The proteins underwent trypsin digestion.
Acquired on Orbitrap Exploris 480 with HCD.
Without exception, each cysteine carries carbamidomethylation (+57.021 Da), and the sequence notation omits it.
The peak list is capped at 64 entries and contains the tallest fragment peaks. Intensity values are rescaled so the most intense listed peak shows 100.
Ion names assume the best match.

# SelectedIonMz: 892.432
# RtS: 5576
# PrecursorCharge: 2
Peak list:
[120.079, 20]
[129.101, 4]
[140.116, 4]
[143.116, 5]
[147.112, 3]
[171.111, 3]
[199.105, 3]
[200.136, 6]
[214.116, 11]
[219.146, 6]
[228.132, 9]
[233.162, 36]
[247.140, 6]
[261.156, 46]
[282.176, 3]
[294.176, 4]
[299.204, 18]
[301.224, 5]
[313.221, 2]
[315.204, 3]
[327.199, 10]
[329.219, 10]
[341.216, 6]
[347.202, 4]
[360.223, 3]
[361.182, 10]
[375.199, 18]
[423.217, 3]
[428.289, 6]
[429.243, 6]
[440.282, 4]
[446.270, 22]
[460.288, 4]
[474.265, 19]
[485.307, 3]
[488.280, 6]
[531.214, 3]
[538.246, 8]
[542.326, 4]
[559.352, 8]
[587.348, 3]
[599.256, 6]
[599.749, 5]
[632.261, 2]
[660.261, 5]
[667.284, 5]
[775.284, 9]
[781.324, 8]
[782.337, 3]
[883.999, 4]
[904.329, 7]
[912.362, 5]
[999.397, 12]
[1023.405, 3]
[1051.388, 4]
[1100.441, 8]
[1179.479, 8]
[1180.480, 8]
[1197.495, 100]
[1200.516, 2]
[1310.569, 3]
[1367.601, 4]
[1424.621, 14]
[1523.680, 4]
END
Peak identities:
- 1197.495: y10
- 261.156: b2
- 233.162: a2
- 446.270: a5
- 120.079: Imm-F
- 474.265: b5
- 1424.621: y13
- 999.397: y8
- 214.116: int. VGG
- 361.182: int. FVGG
- 327.199: int. VGGI
- 228.132: int. GGI
- 559.352: a6
- 1180.480: y10-NH3
- 781.324: y6
- 1100.441: y9
- 538.246: y4
- 1179.479: y10-H2O
- 599.256: y10 2+
- 247.140: int. FV
- 219.146: int. FV-CO
- 667.284: y5
- 660.261: int. PTSMNE
- 912.362: y7
- 143.116: int. GI-CO
- 129.101: y1-H2O
- 1523.680: y14
- 294.176: y2
- 1367.601: y12
- 1310.569: y11
- 199.105: int. PT
- 423.217: y3
- 171.111: int. GI
- 587.348: b6
- 531.214: int. PTSMN
- 360.223: b3
- 147.112: y1
Plausible peptides:
1. IFVGGIPTSMNEDEFK: 99%
PTMs: none | Molecular formula: C80H122N18O26S | Share of listed intensity explained: 74% | Order taken from the database: I1-F2